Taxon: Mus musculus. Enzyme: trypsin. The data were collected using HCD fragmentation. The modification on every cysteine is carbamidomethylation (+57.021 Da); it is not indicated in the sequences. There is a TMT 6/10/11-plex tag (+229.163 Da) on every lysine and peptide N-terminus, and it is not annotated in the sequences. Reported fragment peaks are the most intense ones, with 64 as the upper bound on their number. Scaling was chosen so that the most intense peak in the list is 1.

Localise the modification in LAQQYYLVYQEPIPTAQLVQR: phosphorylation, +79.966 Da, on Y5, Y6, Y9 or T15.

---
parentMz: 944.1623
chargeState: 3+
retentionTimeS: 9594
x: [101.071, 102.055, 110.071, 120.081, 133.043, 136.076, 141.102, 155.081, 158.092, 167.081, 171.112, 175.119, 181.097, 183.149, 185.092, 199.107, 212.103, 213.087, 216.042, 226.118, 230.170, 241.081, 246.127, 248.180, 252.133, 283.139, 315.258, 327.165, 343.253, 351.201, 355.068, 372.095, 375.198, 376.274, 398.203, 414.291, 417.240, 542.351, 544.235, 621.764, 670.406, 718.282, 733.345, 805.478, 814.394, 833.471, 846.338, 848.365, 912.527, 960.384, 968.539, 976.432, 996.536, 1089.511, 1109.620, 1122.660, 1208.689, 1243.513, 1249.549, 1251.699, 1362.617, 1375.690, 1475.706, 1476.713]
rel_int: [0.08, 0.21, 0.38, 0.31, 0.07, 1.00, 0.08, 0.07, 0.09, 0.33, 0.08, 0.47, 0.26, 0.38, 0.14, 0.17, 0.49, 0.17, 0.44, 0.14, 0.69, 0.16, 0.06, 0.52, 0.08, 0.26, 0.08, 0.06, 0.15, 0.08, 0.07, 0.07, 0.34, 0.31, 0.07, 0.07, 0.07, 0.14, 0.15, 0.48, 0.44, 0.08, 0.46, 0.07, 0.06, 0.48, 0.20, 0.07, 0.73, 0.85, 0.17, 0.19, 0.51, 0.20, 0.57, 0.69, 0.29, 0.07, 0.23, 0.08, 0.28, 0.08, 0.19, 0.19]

The signal assigned to b6 at 996.536, b7 at 1109.620 and b8 at 1208.689 is compatible with Y9 and not with Y6. Compatible with b5 at 833.471, b6 at 996.536 and b7 at 1109.620: Y9. Not compatible: Y5. ion(s): y8 at 912.527, y10 at 1122.660 and y11 at 1251.699 | fits: Y9 | does not fit: T15. It is on Y9, making the peptide LAQQYYLVY[+79.9663]QEPIPTAQLVQR.

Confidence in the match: 99%
Peaks accounted for: {"imm(Y)": 136.076, "y8": 912.527, "intact tag": 230.170, "y10": 1122.660, "b7": 1109.620, "b6": 996.536, "b5": 833.471, "y1": 175.119, "imm(Y(ph))": 216.042, "b4": 670.406, "b8": 1208.689, "imm(E)": 102.055, "a6": 968.539, "b1": 343.253, "b3": 542.351, "y1-NH3": 158.092, "imm(Q)": 101.071, "a1": 315.258, "y11": 1251.699, "b2": 414.291, "a5": 805.478, "internal PTAQ": 398.203}